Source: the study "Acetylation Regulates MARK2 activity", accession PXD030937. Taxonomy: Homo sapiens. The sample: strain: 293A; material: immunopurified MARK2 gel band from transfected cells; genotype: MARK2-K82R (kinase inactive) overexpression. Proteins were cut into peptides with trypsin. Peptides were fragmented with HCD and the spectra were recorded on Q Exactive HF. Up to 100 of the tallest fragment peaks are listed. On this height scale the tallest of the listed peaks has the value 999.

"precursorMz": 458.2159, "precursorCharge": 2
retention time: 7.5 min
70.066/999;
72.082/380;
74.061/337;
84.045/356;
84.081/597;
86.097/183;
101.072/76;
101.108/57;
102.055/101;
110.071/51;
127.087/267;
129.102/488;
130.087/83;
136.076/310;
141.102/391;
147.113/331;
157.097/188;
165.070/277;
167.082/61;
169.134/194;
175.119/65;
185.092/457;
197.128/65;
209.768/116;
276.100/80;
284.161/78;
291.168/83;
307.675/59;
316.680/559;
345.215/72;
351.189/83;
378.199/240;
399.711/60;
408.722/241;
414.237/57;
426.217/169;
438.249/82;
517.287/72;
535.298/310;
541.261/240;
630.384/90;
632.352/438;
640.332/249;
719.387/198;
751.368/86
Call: M[Oxidation]QVYSGSK
Posterior probability: 99%
Alternatives: none close
Error: +0.5 ppm | Explained intensity: 38% | Observed mass: 914.417 Da | Order not shown by the fragments: M1-Q2, G6-S7
Peak labels:
- y1+, 147.11
- y3+, 291.17
- y4+, 378.20
- y5+, 541.26
- y6+, 640.33
- b2+, 276.10
- y1-H2O+, 129.10
- y1-NH3+, 130.09
- y7-NH3+, 751.37
- prec-CH4SO++, 426.22
- Imm-V, 72.08
- Imm-Q-NH3, 84.05
- Imm-K-NH3, 84.08
- Imm-Q, 101.07
- Imm-K, 101.11
- Imm-Y, 136.08